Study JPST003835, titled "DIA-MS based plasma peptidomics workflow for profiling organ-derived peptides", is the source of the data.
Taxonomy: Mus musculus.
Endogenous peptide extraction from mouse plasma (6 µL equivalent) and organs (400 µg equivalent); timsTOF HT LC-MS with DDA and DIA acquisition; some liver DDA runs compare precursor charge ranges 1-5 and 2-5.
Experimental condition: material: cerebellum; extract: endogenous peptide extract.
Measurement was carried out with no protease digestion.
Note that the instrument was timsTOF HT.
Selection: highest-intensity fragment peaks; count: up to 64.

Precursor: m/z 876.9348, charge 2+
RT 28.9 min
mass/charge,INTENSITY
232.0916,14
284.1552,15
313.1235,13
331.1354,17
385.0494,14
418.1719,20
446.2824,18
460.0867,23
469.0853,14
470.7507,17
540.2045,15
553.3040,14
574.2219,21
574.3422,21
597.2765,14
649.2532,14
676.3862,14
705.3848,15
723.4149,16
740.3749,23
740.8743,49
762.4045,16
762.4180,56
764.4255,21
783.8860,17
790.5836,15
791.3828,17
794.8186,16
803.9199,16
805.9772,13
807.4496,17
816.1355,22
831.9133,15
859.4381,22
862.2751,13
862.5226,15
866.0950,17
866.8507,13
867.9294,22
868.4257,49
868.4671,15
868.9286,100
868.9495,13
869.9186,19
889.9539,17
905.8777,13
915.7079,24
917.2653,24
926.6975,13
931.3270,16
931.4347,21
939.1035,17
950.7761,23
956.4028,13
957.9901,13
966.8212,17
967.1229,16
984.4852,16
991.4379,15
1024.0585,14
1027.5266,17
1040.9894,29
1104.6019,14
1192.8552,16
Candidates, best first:
1. WSGSSSGQTLSTQLWK	confident
PTMs: none; Mass error: +4.1 ppm; Matched intensity: 34%; Cleavages seen: 8 of 15; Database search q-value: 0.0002; From protein: Stromal membrane-associated protein 1 (Smap1, Q91VZ6); Residues: 425-440; Order not shown by the fragments: S5-G7, Q8-L10, S11-T12, L14-K16
Assigned peaks:
| m/z | ion |
|---|---|
| 232.0916 | internal-SGS |
| 313.1235 | b3-H2O |
| 331.1354 | b3 |
| 418.1719 | b4 |
| 446.2824 | y3 |
| 574.2219 | b6-H2O |
| 574.3422 | y4 |
| 649.2532 | b7 |
| 740.3749 | y14++ |
| 762.4180 | y6 |
| 783.8860 | y15++ |
| 867.9294 | parent-H2O++ |
| 868.4257 | parent-NH3++ |
| 868.9286 | parent-NH3++ isotope |
| 991.4379 | b10 |
| 1104.6019 | y9 |